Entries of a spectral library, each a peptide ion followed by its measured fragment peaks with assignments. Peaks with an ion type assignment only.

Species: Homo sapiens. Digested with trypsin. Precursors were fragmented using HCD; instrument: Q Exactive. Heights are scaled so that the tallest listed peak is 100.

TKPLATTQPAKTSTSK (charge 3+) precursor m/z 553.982
101.071/2 imm Q
129.102/100 y1-H2O
130.086/3 y1-NH3
147.113/4 y1
155.081/1 AT-H2O internal
173.092/2 AT internal
183.149/21 PL-CO internal
185.129/5 LA internal
211.144/16 PL internal
212.139/8 b2-H2O
213.123/2 b2-NH3
230.113/2 TQ internal
230.150/17 b2
234.145/4 y2
282.181/11 PLA internal
297.192/3 PAK internal
335.192/2 y3
383.228/5 PLAT internal
410.232/4 y8^2
422.221/2 y4
465.256/2 y9-H2O^2
465.750/1 y9-NH3^2
477.599/9 y14^3
484.276/1 PLATT internal
523.271/5 y5
524.786/2 y10^2
575.308/4 y11^2
586.320/2 PAKTST internal
601.824/1 y12-H2O^2
602.320/1 y12-NH3^2
610.827/18 y12^2
651.366/5 y6
658.368/1 y13-H2O^2
667.368/9 y13^2
706.889/6 y14-H2O^2
715.894/39 y14^2
722.403/3 y7
801.447/3 y8-H2O
819.455/44 y8
929.507/1 y9-H2O
930.485/6 y9-NH3
947.517/4 y9
1048.561/9 y10
1149.610/10 y11
1202.631/1 y12-H2O
1220.648/12 y12
1333.738/2 y13
Estimated probability: 99%

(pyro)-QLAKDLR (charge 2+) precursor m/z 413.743
112.087/6 imm R-NH3
157.108/2 y1-H2O
158.092/5 y1-NH3
175.119/21 y1
197.128/26 a2
200.139/11 AK internal
225.123/5 b2
244.129/2 KD internal
257.652/9 y4-NH3^2
266.166/10 y4^2
271.176/4 y2-NH3
288.203/100 y2
301.684/17 y5^2
315.165/3 AKD internal
358.226/2 y6^2
403.229/44 y3
424.255/2 b4
521.271/6 b5-H2O
531.324/17 y4
539.281/36 b5
585.334/3 y5-NH3
602.361/22 y5
Estimated probability: 99%

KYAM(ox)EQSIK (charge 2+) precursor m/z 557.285
101.071/3 imm Q
101.107/5 a1
102.055/2 imm E
129.102/100 y1-H2O
130.086/17 y1-NH3
136.075/8 imm Y
147.112/26 y1
242.186/3 y2-H2O
260.196/5 y2
274.154/4 b2-H2O
275.138/4 b2-NH3
292.165/6 b2
347.228/8 y3
427.690/1 b7^2
446.238/3 b4-CH4SO
457.275/1 y4-H2O
458.259/2 y4-NH3
475.285/5 y4
476.179/1 AM(ox)EQ internal
525.283/20 p-CH4SO^2
548.771/8 p-NH3^2
575.278/1 b5-CH4SO
604.327/4 y5
687.365/6 y6-CH4SO
703.341/1 b6-CH4SO
751.363/5 y6
758.402/32 y7-CH4SO
767.336/3 b6
790.368/4 b7-CH4SO
822.399/27 y7
836.357/4 b7-H2O
854.369/8 b7
903.454/4 b8-CH4SO
921.464/32 y8-CH4SO
939.452/3 a8
967.454/6 b8
985.462/27 y8
Estimated probability: 99%

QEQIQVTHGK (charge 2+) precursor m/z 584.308
101.071/38 a1
110.071/24 imm H
129.102/11 y1-H2O
147.112/5 y1
186.123/6 y2-H2O
195.087/8 HG internal
204.134/35 y2
214.155/5 QI-CO internal
230.113/22 a2
239.114/10 TH internal
240.097/31 b2-H2O
241.081/29 b2-NH3
242.149/6 QI internal
258.108/28 b2
323.182/6 y3-H2O
341.192/45 y3
368.155/19 b3-H2O
369.139/96 b3-NH3
386.166/19 b3
442.240/55 y4
446.753/12 y8-H2O^2
447.246/10 y8-NH3^2
466.241/4 QVTH internal
481.240/10 b4-H2O
482.222/16 b4-NH3
499.251/5 b4
502.250/7 b9-H2O^2
511.254/8 b9^2
523.296/5 y5-H2O
541.308/42 y5
575.302/100 p-H2O^2
609.298/11 b5-H2O
610.286/4 b5-NH3
651.355/21 y6-H2O
652.338/44 y6-NH3
669.366/67 y6
708.364/13 b6-H2O
709.356/5 b6-NH3
782.449/54 y7
809.412/11 b7-H2O
892.496/6 y8-H2O
893.483/23 y8-NH3
910.508/38 y8
946.470/5 b8-H2O
1039.548/11 y9
Estimated probability: 99%

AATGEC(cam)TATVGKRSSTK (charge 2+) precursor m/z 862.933
143.082/17 b2
288.118/13 TGE internal
402.198/8 a5
412.180/11 b5-H2O
422.223/15 y4
430.192/14 b5
572.214/13 b6-H2O
578.323/12 y5
648.339/9 y12^2
741.371/34 y14^2
763.438/100 y7
782.889/9 y15-H2O^2
783.385/9 y15-NH3^2
791.896/74 y15^2
853.924/81 p-H2O^2
963.556/65 y9
1034.593/76 y10
1135.637/90 y11
1295.677/86 y12
1481.733/28 y14
Estimated probability: 99%

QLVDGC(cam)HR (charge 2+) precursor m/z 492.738
101.071/4 a1
110.071/4 imm H
112.087/2 imm R-NH3
158.093/2 y1-NH3
175.119/26 y1
214.155/39 a2
215.103/6 VD internal
224.139/28 b2-H2O
225.123/6 b2-NH3
242.149/11 b2
265.118/14 y4^2
272.124/1 VDG internal
295.151/3 y2-NH3
312.177/10 y2
322.632/12 y5^2
323.207/5 b3-H2O
324.191/4 b3-NH3
341.217/4 b3
363.160/3 y6-H2O^2
372.166/9 y6^2
438.235/7 b4-H2O
472.207/5 y3
483.731/34 p-H2O^2
484.227/19 p-NH3^2
512.203/6 y4-NH3
529.229/80 y4
626.244/4 y5-H2O
627.229/5 y5-NH3
644.255/100 y5
725.313/3 y6-H2O
726.297/4 y6-NH3
743.323/96 y6
856.407/10 y7
Estimated probability: 99%